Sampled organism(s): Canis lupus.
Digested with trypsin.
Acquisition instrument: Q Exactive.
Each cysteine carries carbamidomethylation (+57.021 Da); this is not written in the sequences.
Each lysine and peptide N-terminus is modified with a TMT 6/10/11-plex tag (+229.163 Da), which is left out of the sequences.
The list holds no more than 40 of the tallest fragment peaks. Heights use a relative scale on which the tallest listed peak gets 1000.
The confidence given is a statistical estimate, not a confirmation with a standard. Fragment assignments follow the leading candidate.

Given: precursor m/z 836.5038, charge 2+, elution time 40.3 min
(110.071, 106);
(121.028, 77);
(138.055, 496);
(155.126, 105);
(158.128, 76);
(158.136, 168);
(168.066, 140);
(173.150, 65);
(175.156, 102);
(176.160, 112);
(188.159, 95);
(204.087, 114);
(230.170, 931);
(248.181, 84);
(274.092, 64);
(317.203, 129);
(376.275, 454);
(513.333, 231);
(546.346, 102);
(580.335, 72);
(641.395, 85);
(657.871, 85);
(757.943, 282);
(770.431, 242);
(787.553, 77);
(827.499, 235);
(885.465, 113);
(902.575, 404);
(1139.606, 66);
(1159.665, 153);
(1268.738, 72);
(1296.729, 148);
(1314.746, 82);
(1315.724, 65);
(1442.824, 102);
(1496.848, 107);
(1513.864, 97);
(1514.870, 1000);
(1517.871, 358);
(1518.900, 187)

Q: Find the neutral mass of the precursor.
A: 1670.993 Da; that is (m/z − 1.00728) times 2.

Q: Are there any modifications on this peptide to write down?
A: No reportable modification.

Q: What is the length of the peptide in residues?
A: It contains 8 residues.

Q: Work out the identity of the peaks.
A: cleaved tag (230.170), y1 (376.275), b4 (902.575), y4 (770.431), prec-H2O^2 (827.499), y2 (513.333), b6 (1159.665), b7 (1296.729), b1 (317.203), y5 (885.465), imm. H (110.071), y3 (641.395), b3 (787.553), a7 (1268.738), b6^2 (580.335)

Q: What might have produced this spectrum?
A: SLKDEQHK (prob. 99%)

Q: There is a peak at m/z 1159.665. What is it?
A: At m/z 1159.665: b6, corresponding to the first 6 residues (SLKDEQ), charge 1+.